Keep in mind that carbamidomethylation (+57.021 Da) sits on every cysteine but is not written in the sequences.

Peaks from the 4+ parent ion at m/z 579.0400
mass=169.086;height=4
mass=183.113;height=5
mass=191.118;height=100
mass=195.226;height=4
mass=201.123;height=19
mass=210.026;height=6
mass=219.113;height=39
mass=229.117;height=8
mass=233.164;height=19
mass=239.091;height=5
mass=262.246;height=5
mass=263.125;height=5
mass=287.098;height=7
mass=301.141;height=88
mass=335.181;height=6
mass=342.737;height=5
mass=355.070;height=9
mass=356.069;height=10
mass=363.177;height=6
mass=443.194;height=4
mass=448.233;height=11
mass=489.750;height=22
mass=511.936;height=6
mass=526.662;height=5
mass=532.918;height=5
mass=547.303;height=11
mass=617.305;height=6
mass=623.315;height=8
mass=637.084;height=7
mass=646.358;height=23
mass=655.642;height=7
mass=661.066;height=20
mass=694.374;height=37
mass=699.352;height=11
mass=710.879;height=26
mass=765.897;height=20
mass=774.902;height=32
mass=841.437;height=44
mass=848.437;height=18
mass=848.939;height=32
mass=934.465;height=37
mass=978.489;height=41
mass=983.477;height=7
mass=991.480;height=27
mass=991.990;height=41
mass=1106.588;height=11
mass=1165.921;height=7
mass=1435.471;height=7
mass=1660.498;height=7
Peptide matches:
1) AFLDGNFEEALKHFFVCIR, confident
PTMs: only the fixed ones
Share of listed intensity explained: 54%
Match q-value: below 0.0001
From protein: PRotein arginine MethylTransferase (prmt-9, O02325)
Position in protein: 19-37
Organism: Caenorhabditis elegans
Observed mass: 2312.131 Da
Order not fixed by the main ion series: A1-F2, D4-N6, E8-L11, C17-R19
Fragment matches:
a2: 191.118
y6: 841.437
y7: 978.489
b2: 219.113
y5: 694.374
y12++: 774.902
y13++ M+1: 848.939
y16++: 991.480
y7++: 489.750
y12-H2O++: 765.897
internal-LD-CO: 201.123
y13++: 848.437
y4: 547.303
y8: 1106.588
y3: 448.233
internal-LD: 229.117
internal-DGN: 287.098

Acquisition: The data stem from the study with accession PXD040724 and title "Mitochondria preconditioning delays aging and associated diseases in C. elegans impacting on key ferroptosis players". Biological source: Caenorhabditis elegans. Recorded for this sample: material: whole worms; extract: tryptic digest of worm lysate. The digest was prepared with trypsin. Mass spectrometer: Q Exactive.